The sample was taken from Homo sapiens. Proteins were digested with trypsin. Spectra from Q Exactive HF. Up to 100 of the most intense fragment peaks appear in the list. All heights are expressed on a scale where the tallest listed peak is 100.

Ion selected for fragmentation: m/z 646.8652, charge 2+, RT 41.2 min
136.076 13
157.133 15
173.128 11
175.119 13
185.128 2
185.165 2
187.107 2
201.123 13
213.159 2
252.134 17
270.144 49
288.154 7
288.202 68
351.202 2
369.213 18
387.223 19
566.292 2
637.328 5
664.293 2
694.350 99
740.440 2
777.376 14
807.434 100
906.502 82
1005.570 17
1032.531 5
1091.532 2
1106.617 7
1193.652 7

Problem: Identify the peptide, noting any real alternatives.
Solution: VSTVVLGAYDLR - 0.99

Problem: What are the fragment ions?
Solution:
* 136.076 = immonium Y
* 173.128 = int TV-CO
* 175.119 = y1
* 185.165 = int VL-CO
* 187.107 = b2
* 201.123 = int TV
* 213.159 = int VL
* 270.144 = b3-H2O
* 288.154 = b3
* 288.202 = y2
* 369.213 = b4-H2O
* 387.223 = b4
* 566.292 = y4
* 637.328 = y5
* 694.350 = y6
* 807.434 = y7
* 906.502 = y8
* 1005.570 = y9
* 1106.617 = y10
* 1193.652 = y11

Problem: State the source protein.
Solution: Azurocidin (AZU1, P20160), residues 76 to 87.